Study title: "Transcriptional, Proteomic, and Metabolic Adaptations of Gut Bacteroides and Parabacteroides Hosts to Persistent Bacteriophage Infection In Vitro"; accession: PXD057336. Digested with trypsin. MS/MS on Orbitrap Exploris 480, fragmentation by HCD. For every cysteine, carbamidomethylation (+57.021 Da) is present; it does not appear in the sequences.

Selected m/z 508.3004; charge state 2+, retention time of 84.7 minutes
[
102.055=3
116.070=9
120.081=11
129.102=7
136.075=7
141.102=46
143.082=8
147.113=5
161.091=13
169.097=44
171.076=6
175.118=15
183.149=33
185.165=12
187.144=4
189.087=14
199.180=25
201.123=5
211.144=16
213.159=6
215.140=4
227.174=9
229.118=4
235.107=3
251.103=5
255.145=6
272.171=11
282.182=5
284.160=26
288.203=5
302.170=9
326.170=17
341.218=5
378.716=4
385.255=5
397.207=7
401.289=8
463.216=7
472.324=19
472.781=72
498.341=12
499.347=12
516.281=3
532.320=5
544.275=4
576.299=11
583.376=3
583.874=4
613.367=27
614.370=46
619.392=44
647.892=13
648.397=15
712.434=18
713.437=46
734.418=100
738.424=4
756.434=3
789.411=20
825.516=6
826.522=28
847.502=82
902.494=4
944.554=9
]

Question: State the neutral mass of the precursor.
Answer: 1014.586 Da, i.e. (m/z − 1.00728) × 2.

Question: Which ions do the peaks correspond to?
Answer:
| m/z | ion |
|---|---|
| 175.118 | y(1)+ +R |
| 288.203 | y(2)+ +I |
| 401.289 | y(3)+ +I |
| 472.324 | y(4)+ +A |
| 619.392 | y(5)+ +F |
| 734.418 | y(6)+ +D |
| 847.502 | y(7)+ +L |
| 944.554 | y(8)+ +P |
| 472.781 | y(8)++ |
| 169.097 | b(2)+ +AP |
| 282.182 | b(3)+ +L |
| 397.207 | b(4)+ +D |
| 544.275 | b(5)+ +F |
| 141.102 | a(2)+ |
| 516.281 | a(5)+ |
| 183.149 | int. PL-CO |
| 199.180 | int. II-CO |
| 201.123 | int. LD-CO |
| 211.144 | int. PL |
| 227.174 | int. II |
| 229.118 | int. LD |
| 326.170 | int. PLD |
| 120.081 | Imm-F |

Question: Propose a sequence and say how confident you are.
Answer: APLDFAIIR (99%)
Probable second peptide in the scan: STLVDLLPR/2 at m/z 507.30, with b(2)+ 189.087, y(2)+ 272.171, b(3)+ 302.170, y(3)+ 385.255, y(4)+ 498.341, y(5)+ 613.367, y(6)+ 712.434, y(7)+ 825.516